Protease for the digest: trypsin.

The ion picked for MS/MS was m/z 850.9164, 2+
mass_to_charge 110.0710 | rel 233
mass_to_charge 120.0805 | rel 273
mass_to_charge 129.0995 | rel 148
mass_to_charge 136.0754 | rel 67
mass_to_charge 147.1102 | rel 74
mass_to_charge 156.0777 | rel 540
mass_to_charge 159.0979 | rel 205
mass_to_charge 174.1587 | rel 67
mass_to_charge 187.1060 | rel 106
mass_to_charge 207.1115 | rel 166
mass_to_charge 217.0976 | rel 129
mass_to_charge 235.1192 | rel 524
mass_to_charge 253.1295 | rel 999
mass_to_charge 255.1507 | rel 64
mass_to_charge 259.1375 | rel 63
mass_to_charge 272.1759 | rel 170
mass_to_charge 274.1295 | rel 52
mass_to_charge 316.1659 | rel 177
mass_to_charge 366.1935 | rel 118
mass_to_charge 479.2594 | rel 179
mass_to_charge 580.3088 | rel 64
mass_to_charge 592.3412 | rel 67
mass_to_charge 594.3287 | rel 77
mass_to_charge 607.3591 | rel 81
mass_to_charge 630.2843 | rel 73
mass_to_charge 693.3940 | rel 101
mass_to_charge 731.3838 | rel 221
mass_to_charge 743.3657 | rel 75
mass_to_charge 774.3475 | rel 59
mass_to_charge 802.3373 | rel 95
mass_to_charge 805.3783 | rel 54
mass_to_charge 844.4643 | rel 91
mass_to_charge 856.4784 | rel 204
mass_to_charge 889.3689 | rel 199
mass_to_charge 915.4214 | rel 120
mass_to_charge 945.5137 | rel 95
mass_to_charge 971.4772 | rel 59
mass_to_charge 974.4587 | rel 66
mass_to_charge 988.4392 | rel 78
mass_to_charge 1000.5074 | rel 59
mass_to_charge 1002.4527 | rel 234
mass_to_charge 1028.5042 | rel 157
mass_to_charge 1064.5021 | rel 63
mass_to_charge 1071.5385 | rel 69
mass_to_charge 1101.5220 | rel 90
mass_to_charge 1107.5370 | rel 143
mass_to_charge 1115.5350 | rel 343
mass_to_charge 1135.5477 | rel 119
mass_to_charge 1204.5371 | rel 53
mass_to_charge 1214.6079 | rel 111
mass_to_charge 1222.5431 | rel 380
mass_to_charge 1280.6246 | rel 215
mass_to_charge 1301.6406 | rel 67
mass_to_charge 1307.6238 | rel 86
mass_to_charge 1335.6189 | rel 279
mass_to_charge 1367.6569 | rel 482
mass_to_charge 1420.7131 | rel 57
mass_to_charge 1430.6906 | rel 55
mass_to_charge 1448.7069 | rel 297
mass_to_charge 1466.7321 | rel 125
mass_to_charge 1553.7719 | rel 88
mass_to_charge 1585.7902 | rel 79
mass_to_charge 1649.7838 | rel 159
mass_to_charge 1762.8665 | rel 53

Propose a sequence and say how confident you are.
FSVSGDYTLHDILPH (prob. 0.99)

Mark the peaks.
- imm. H, 110.0710
- imm. F, 120.0805
- imm. Y, 136.0754
- y1, 156.0777
- internal SV, 187.1060
- a2, 207.1115
- b2-18, 217.0976
- y2-18, 235.1192
- y2, 253.1295
- b3-18, 316.1659
- internal LHDI, 479.2594
- y5, 594.3287
- y6, 731.3838
- y7, 844.4643
- y8, 945.5137
- b11-18, 1204.5371
- b11, 1222.5431
- y11, 1280.6246
- a12, 1307.6238
- b12, 1335.6189
- y12, 1367.6569
- a13, 1420.7131
- b13-18, 1430.6906
- b13, 1448.7069
- y13, 1466.7321
- y14, 1553.7719

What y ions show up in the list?
y1, y2, y5, y6, y7, y8, y11, y12, y13 and y14.